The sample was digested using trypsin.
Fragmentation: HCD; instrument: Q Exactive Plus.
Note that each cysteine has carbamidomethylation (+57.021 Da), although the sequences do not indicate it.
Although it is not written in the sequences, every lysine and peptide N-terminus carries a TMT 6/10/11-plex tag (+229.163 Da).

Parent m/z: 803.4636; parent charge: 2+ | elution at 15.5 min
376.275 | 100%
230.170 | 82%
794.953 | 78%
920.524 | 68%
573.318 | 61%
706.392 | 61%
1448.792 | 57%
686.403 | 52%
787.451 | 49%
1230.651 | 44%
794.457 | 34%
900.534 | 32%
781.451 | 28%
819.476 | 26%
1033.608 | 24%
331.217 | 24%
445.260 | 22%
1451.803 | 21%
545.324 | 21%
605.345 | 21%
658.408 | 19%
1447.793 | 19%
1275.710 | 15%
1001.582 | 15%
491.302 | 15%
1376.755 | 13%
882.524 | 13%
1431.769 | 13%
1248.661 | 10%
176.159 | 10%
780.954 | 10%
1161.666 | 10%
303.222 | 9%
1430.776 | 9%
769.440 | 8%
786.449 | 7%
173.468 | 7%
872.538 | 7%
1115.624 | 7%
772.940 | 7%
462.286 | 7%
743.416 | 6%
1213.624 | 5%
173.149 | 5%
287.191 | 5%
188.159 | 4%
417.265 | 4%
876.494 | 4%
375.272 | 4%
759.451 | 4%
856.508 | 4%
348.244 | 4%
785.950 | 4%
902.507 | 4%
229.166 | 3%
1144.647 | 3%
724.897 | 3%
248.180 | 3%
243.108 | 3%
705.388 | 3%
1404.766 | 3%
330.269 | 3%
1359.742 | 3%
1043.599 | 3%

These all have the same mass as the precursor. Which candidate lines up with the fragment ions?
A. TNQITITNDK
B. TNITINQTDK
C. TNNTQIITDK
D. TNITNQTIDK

Option A, TNQITITNDK.

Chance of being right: 99%
Peak identities:
ion	m/z
tag ion	230.17
internal NQ	243.11
a1	303.22
b1	331.22
y1	376.28
a2	417.27
b2	445.26
y2	491.30
a3	545.32
b3	573.32
y3	605.35
a4	658.41
b4	686.40
y4	706.39
a5	759.45
b5-H2O	769.44
b5	787.45
prec-H2O++	794.46
prec-NH3++	794.95
y5	819.48
a6	872.54
b6-H2O	882.52
b6	900.53
y6-H2O	902.51
y6	920.52
b7	1001.58
y7	1033.61
b8	1115.62
y8-NH3	1144.65
y8	1161.67
b9-NH3	1213.62
b9	1230.65
y9	1275.71